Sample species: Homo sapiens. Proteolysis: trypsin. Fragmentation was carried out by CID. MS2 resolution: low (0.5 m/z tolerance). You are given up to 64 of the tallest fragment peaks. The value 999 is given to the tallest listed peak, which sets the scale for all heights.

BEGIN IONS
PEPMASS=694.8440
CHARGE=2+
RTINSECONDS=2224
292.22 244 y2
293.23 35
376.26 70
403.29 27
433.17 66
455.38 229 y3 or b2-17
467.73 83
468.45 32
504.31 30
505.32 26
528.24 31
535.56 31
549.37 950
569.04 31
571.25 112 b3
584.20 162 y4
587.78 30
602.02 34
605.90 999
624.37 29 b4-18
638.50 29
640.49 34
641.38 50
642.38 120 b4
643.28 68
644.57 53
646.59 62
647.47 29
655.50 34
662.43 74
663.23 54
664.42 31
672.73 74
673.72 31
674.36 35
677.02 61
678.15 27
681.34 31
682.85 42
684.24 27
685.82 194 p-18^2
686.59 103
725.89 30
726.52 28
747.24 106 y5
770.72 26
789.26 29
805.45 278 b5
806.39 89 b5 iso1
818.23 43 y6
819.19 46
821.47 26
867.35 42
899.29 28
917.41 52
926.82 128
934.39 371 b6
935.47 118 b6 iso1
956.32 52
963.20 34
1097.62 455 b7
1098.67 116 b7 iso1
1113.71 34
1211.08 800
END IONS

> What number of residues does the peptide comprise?
Residue count: 9.

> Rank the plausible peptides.
(tmt)-QNVAYEYLC(cam)
How sure: 0.99
Could also be: -

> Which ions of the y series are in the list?
y2, y4, y5 and y6.

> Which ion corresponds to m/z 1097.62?
m/z 1097.62 is identified as b7, representing the first 7 residues (QNVAYEY), charge 1+.